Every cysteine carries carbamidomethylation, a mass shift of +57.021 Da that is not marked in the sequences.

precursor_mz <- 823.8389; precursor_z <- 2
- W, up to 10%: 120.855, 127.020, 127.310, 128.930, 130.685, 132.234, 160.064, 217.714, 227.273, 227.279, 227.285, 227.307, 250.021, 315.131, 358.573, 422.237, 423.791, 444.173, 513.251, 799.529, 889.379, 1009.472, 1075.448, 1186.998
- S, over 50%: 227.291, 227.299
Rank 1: ENAEQGEVDM[Oxidation]ESHR (prob. 0.90)
Error: -0.4 ppm; From protein: CD99 antigen (CD99, P14209)
Peak labels:
- b3, 315.131
- b4, 444.173
- y7, 889.379
- y9, 1075.448

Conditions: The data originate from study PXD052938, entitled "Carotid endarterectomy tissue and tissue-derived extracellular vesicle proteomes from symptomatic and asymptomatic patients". Origin (species): Homo sapiens. Protein digestion was performed with trypsin. Tandem mass spectra were obtained on Orbitrap Exploris 480 by means of HCD fragmentation.